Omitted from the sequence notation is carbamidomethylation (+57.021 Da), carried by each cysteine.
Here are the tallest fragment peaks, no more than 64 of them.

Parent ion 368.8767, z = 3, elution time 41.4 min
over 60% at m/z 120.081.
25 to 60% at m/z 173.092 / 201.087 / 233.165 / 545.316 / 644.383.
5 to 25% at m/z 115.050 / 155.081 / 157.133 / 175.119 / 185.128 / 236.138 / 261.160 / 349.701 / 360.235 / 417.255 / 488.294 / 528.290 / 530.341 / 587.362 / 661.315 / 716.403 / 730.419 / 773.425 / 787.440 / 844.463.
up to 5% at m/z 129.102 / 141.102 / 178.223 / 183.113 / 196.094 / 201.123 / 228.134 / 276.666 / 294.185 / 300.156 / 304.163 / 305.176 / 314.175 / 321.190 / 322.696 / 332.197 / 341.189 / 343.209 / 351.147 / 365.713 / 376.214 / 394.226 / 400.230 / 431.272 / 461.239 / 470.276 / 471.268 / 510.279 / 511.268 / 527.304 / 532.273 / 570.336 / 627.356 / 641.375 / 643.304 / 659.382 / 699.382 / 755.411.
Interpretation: FIAEVQK[+114.0429]R
Confidence: high, 99%
Also possible: none in contention
Mods: a diglycine remnant of ubiquitin on K7; Error: -0.4 ppm; Intensity explained: 67%; Bonds covered: 6 of 7; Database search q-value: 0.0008; Neutral mass: 1103.608 Da; Residues the ladder does not order: F1-I2
Fragment matches:
| m/z | ion |
|---|---|
| 120.08 | Imm-F |
| 157.13 | int IA-CO |
| 173.09 | int AE-CO |
| 175.12 | y1 |
| 185.13 | int IA |
| 201.09 | int AE |
| 228.13 | int VQ |
| 233.17 | a2 |
| 261.16 | b2 |
| 300.16 | int AEV |
| 322.70 | y4++ |
| 332.20 | b3 |
| 400.23 | y2-NH3 |
| 417.26 | y2 |
| 461.24 | b4 |
| 470.28 | y7-H2O++ |
| 527.30 | y3-H2O |
| 528.29 | y3-NH3 |
| 545.32 | y3 |
| 627.36 | y4-NH3 |
| 644.38 | y4 |
| 755.41 | y5-H2O |
| 773.43 | y5 |
| 844.46 | y6 |

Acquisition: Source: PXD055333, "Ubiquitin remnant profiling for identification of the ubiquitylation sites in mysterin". Sample: Homo sapiens. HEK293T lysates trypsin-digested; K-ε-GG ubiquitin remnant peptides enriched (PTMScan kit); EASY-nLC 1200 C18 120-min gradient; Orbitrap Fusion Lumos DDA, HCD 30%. Conditions of this sample: strain: HEK293T; material: cells; genotype: mysterin RING finger mutant (H4014N) overexpression; extract: K-ε-GG ubiquitin remnant peptide enrichment. The protease here was trypsin. Measured on Orbitrap Fusion Lumos (HCD).